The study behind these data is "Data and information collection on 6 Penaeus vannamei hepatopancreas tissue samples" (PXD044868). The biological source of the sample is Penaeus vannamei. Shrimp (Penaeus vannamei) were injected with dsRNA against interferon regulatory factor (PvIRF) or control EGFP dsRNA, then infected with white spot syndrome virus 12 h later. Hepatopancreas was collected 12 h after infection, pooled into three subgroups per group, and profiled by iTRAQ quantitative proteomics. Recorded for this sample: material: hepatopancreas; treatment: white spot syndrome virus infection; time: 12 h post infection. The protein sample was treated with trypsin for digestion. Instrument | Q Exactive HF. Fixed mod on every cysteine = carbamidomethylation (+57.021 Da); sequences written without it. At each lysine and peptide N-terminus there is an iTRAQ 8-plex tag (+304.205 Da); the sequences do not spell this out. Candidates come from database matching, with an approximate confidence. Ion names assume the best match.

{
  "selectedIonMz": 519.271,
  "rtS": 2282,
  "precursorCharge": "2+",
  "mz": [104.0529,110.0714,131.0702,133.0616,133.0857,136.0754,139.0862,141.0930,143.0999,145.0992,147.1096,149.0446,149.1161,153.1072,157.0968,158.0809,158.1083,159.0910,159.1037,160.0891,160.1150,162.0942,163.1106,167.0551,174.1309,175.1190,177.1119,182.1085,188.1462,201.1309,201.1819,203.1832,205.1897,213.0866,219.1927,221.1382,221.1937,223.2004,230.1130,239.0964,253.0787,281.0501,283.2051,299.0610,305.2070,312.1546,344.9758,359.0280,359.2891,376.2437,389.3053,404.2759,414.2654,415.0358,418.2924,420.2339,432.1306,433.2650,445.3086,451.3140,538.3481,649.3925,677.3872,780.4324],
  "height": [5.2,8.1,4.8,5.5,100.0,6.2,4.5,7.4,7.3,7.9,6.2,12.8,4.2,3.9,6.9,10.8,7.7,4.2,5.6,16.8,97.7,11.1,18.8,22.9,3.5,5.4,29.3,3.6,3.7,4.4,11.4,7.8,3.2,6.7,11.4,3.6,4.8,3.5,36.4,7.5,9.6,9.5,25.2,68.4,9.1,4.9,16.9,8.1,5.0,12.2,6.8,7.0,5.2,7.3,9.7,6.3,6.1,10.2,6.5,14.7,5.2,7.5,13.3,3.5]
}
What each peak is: 133.0616 [y1], 230.1130 [y2], 376.2437 [b1], 433.2650 [b2], 677.3872 [b4], 213.0866 [y2-NH3], 649.3925 [a4], 104.0529 [imm M]
Proposed peptide: AGPFMPN (likely, 70%)